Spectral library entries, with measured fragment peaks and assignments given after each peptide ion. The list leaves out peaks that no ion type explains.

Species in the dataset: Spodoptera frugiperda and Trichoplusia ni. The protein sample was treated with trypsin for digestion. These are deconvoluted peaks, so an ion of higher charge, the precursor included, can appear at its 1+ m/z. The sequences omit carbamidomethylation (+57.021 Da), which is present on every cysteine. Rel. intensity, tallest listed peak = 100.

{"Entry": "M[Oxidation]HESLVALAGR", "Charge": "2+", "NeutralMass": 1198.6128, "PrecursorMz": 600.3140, "peaks": {"175.119": [5, "y1"],"221.104": [26, "b2-CH4SO"],"257.106": [4, "a2"],"285.101": [30, "b2"],"303.175": [8, "y3"],"350.149": [4, "b3-CH4SO"],"414.145": [14, "b3"],"416.262": [4, "y4"],"487.299": [20, "y5"],"586.369": [27, "y6"],"699.453": [16, "y7"],"713.324": [3, "b6"],"786.488": [66, "y8"],"898.499": [4, "y9-NH3"],"915.526": [100, "y9"],"1052.591": [27, "y10"],"1199.625": [93, "parent"]}}
Chance of being right: 99%

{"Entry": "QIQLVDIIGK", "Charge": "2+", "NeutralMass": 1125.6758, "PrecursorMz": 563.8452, "peaks": {"129.102": [15, "y1-H2O"],"130.086": [5, "y1-NH3"],"147.113": [15, "y1"],"186.123": [10, "y2-H2O"],"201.124": [4, "int. DI-CO"],"204.135": [88, "y2"],"214.155": [100, "a2"],"215.104": [4, "int. VD"],"224.139": [23, "b2-H2O"],"225.123": [28, "b2-NH3"],"229.120": [3, "int. DI"],"242.150": [31, "b2"],"317.219": [56, "y3"],"328.186": [23, "int. LVD"],"352.199": [14, "b3-H2O"],"353.182": [100, "b3-NH3"],"370.207": [14, "b3"],"413.277": [5, "y4-NH3"],"430.303": [23, "y4"],"441.271": [16, "int. LVDI"],"456.247": [11, "int. QLVD"],"465.283": [6, "b4-H2O"],"466.269": [17, "b4-NH3"],"545.332": [72, "y5"],"644.399": [86, "y6"],"679.375": [61, "b6-H2O"],"757.484": [96, "y7"],"792.464": [38, "b7-H2O"],"867.528": [61, "y8-H2O"],"868.517": [65, "y8-NH3"],"885.539": [75, "y8"],"905.550": [12, "b8-H2O"]}}
Chance of being right: 99%